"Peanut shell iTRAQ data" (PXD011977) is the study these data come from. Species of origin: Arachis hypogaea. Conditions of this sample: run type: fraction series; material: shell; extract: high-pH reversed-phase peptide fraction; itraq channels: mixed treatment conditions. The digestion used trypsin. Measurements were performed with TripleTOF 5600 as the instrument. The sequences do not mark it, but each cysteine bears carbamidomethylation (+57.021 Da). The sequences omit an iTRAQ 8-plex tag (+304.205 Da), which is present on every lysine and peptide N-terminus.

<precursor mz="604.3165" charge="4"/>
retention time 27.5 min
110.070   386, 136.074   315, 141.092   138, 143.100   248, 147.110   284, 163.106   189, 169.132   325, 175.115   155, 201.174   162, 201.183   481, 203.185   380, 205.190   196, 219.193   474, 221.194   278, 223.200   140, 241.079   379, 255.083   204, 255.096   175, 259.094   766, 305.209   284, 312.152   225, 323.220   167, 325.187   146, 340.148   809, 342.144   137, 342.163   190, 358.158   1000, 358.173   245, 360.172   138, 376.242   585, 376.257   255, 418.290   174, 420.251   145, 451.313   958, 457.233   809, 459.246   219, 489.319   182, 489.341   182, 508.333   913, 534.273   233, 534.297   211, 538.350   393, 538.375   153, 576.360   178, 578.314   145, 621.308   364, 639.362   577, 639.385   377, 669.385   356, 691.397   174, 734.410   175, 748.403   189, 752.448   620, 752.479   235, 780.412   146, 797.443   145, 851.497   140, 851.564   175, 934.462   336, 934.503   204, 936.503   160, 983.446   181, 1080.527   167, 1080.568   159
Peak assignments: 305.21 whole tag; 376.24 b1; 451.31 y1; 489.34 b2; 538.35 y2; 576.36 b3; 669.39 y3; 691.40 b4; 748.40 b5; 780.41 y4-NH3; 797.44 y4; 934.46 b7
Peptide call: AISDGADVIDCPVQMSK (secure, 99%)
Chemical formula: C88[13C]14H172N26[15N]2O34S2
Explained intensity: 20%
Backbone bonds with an ion: 10 of 16